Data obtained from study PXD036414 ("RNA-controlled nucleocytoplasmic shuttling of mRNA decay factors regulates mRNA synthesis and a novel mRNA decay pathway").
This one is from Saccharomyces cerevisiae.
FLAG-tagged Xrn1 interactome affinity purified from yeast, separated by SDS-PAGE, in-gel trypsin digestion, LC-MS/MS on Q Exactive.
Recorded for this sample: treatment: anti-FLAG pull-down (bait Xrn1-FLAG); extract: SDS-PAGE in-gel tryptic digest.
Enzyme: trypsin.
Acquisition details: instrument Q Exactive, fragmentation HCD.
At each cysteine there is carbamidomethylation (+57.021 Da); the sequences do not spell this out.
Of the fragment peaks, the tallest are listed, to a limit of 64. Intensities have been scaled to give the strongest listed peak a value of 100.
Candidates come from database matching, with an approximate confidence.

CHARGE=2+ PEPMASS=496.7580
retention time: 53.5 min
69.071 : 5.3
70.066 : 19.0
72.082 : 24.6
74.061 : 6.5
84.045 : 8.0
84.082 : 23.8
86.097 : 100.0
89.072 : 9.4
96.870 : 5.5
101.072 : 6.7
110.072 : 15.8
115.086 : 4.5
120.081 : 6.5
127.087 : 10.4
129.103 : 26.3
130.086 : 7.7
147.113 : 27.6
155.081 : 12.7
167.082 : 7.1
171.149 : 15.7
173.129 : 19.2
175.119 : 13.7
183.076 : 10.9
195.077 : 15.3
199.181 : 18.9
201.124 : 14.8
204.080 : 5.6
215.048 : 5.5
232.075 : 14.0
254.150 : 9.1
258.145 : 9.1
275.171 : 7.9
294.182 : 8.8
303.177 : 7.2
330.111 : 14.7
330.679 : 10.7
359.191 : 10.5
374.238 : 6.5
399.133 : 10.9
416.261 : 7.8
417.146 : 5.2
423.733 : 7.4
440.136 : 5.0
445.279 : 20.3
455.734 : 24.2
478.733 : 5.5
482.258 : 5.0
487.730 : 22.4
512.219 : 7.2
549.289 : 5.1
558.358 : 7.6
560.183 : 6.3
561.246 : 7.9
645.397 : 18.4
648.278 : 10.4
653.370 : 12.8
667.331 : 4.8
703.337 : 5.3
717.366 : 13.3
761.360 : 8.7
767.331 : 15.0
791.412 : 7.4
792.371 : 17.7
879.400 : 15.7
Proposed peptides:
1. EAM(+15.99)SIAVQK	near certain, 99%
Modifications: oxidation on M3
Calculated mass: 991.5008 Da
Bond coverage: 6 of 8
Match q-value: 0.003
Taxon: Saccharomyces cerevisiae
Measured neutral mass: 991.501 Da
Residues whose order the peaks leave open: E1-M3
Fragment matches:
m/z 147.113: y1
m/z 275.171: y2
m/z 374.238: y3
m/z 445.279: y4
m/z 558.358: y5
m/z 645.397: y6
m/z 129.103: y1-H2O
m/z 130.086: y1-NH3
m/z 258.145: y2-NH3
m/z 183.076: b2-H2O
m/z 330.111: b3-H2O
m/z 417.146: b4-H2O
m/z 72.082: immonium V
m/z 84.045: immonium E-H2O
m/z 84.082: immonium K-NH3
m/z 86.097: immonium L/I
m/z 101.072: immonium Q